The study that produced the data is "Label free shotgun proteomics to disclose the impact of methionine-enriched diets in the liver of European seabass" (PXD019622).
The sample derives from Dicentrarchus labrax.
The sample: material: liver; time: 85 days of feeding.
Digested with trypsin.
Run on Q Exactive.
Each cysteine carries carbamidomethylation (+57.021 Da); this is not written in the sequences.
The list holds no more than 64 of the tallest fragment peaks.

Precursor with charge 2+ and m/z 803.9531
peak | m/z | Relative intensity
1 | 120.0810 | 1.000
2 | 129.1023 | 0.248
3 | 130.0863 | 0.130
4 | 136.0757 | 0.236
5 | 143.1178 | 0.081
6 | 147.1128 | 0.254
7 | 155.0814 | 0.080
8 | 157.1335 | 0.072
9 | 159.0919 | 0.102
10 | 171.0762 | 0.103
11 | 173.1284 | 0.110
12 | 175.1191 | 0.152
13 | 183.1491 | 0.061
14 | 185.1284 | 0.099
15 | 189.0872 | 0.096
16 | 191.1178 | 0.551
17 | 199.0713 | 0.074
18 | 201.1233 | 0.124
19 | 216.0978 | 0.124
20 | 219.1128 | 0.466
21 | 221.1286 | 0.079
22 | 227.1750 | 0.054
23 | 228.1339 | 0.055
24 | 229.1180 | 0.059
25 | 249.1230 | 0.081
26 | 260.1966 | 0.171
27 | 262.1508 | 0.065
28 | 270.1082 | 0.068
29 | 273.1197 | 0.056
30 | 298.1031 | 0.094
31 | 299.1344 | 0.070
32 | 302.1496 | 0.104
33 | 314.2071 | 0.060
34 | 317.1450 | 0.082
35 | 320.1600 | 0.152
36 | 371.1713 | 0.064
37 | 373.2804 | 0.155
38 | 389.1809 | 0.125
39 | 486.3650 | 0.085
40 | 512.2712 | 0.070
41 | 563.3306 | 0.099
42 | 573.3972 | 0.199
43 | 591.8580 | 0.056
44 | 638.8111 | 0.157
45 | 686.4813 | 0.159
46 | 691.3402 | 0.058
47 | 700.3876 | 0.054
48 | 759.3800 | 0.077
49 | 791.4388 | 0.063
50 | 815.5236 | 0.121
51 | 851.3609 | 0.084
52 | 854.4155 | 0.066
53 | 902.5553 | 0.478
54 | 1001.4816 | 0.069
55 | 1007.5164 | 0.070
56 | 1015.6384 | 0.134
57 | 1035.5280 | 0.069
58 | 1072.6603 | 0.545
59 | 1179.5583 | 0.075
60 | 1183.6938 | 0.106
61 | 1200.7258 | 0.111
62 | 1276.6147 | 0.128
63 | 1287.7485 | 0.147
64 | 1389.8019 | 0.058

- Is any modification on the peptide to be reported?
  No.

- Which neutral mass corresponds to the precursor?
  1605.892 Da; that is (m/z − 1.00728) times 2.

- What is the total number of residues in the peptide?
  The peptide has 15 residues.

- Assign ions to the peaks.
  - 120.0810: immonium F
- 129.1023: y1-18
- 130.0863: y1-17
- 147.1128: y1
- 171.0762: int TS-18
- 173.1284: int LS-28
- 189.0872: int TS
- 191.1178: a2
- 201.1233: int LS
- 216.0978: int SQ
- 219.1128: b2
- 221.1286: int FT-28
- 227.1750: int LL
- 249.1230: int FT
- 260.1966: y2
- 273.1197: int SQG
- 299.1344: int TSQ-18
- 302.1496: b3-18
- 314.2071: int LSL
- 317.1450: int TSQ
- 320.1600: b3
- 373.2804: y3
- 389.1809: b4-18
- 486.3650: y4
- 573.3972: y5
- 591.8580: y11-18^2
- 686.4813: y6
- 815.5236: y7
- 902.5553: y8
- 1015.6384: y9
- 1072.6603: y10
- 1183.6938: y11-17
- 1200.7258: y11
- 1287.7485: y12

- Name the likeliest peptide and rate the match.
  AFTSQGLSELSLLLK (confidence 99%)